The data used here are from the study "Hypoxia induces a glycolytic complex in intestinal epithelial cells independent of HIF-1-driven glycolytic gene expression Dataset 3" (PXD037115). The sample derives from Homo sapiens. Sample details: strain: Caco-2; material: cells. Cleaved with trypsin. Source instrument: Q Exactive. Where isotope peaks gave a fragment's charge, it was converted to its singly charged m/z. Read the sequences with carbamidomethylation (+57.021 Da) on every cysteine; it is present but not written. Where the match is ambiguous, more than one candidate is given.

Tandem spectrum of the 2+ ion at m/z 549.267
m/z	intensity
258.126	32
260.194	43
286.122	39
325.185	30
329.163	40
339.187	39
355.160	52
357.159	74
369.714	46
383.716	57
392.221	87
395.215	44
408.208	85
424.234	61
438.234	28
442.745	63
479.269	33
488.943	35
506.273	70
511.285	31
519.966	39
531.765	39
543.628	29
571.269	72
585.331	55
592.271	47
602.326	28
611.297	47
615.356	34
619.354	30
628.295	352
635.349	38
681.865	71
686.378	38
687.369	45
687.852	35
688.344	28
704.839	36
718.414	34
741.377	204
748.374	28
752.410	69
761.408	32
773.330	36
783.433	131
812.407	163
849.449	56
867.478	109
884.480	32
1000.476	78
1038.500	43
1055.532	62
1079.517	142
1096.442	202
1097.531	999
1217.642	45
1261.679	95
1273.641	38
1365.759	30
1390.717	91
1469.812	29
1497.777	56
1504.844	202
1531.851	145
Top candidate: PGMAIGYSSSK (0.99)
Mods: none | Formula: C47H76N12O16S | Calculated monoisotopic mass: 1096.5223 Da | Cleavages seen: 6 of 10 | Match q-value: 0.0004 | Protein match: Spermidine synthase (SRM, P19623) | Position in protein: 138-148 | Specificity: one end was not made by the enzyme
Annotated peaks: 1097.531 [precursor], 628.295 [y6], 741.377 [y7], 812.407 [y8], 408.208 [y4], 1000.476 [y10], 357.159 [b4], 571.269 [y5], 329.163 [a4], 286.122 [b3], 258.126 [a3]